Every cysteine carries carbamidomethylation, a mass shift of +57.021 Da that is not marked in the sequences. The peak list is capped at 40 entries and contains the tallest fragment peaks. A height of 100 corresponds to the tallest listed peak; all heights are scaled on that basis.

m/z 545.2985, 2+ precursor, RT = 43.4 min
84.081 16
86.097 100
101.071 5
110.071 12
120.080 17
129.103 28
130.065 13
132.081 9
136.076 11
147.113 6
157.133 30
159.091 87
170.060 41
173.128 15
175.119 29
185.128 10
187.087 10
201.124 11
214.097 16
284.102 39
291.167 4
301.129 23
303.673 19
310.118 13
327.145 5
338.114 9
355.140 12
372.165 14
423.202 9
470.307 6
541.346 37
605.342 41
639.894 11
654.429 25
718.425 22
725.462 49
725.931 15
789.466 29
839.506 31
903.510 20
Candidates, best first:
1. WNALAM[Oxidation]VLR (0.99)
Molecular formula: C49H80N14O12S
Calculated mass: 1088.5801 Da
Share of listed intensity explained: 67%
Backbone bonds with an ion: 5 of 8
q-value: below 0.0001
Residues whose order the peaks leave open: A5-L8
Identified fragments:
175.119	y1+
605.342	y5+
718.425	y6+
789.466	y7+
903.510	y8+
301.129	b2+
372.165	b3+
470.307	y4-CH4SO+
541.346	y5-CH4SO+
654.429	y6-CH4SO+
725.462	y7-CH4SO+
839.506	y8-CH4SO+
284.102	b2-NH3+
355.140	b3-NH3+
157.133	AL-CO internal
185.128	AL internal
86.097	Imm-L/I
159.091	Imm-W

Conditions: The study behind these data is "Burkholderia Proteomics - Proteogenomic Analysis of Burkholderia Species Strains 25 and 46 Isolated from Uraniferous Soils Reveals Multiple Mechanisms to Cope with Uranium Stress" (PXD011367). Taxon: Burkholderia sp. H5.7(2011). The digesting enzyme was trypsin. MS/MS acquired on Q Exactive.